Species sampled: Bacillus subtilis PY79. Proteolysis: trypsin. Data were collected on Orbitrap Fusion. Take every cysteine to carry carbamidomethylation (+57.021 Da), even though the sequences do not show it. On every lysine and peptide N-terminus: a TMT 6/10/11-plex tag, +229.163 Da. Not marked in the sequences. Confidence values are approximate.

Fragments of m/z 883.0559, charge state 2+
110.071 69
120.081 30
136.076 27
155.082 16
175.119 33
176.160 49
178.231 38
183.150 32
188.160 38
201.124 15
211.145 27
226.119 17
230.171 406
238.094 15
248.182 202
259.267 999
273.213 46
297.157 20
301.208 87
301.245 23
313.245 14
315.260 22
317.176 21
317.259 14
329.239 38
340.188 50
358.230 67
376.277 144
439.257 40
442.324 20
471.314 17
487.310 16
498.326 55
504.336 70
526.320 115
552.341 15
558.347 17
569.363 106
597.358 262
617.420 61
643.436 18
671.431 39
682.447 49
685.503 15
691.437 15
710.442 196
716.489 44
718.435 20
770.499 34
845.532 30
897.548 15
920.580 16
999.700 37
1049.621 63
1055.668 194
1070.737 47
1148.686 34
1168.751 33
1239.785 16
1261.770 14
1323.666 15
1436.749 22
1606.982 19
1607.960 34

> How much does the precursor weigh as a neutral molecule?
A neutral mass of 1764.097 Da follows from (m/z − 1.00728) × 2.

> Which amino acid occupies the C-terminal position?
Lysine, K.

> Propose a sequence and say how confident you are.
AGPAALPLEVLQK, probability 99%

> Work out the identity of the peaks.
internal GPA = 226.119 | intact tag = 230.171 | a1 = 273.213 | internal GPAA = 297.157 | b1 = 301.208 | internal PLE = 340.188 | b2 = 358.230 | y1 = 376.277 | internal PLEV = 439.257 | y2-NH3 = 487.310 | a4 = 498.326 | y2 = 504.336 | b4 = 526.320 | internal PLEVL = 552.341 | a5 = 569.363 | b5 = 597.358 | y3 = 617.420 | a6 = 682.447 | b6 = 710.442 | y4 = 716.489 | y5 = 845.532 | b8 = 920.580 | b9 = 1049.621 | y7 = 1055.668 | b10 = 1148.686 | y8 = 1168.751 | y9 = 1239.785 | b11 = 1261.770